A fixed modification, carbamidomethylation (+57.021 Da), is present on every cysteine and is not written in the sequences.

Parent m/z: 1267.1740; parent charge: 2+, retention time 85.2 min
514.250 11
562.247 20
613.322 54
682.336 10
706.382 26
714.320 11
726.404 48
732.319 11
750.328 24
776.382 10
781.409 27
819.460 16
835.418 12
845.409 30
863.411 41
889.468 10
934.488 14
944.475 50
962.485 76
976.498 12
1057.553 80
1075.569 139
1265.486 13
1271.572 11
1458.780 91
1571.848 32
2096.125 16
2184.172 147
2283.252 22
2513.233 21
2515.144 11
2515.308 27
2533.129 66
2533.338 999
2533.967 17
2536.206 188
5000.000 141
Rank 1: YSVPDSTLVIPSSSTNAQLEAILK 90%
PTMs: none | Formula: C112H185N27O39 | Theoretical neutral mass: 2532.3323 Da | Error: +0.5 ppm | Bonds covered: 7 of 23 | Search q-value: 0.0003 | Stretches of unproven order: Y1-S2, P4-D5, S6-T7, P11-K24
Interpreted peaks: {"internal-PDSTL": 514.250, "b5": 562.247, "internal-PDSTLV": 613.322, "b7-H2O": 732.319, "b7": 750.328, "a8": 835.418, "b8-H2O": 845.409, "b8": 863.411, "a9": 934.488, "b9-H2O": 944.475, "b9": 962.485, "b10-H2O": 1057.553, "b10": 1075.569, "y14": 1458.780, "y15": 1571.848, "y21": 2184.172, "y22": 2283.252, "parent": 2533.338}

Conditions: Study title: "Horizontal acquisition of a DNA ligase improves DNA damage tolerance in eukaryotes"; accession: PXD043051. organism=Adineta vaga. Recorded for this sample: material: whole animal soluble protein extract. Enzyme: trypsin. Instrument: timsTOF Pro.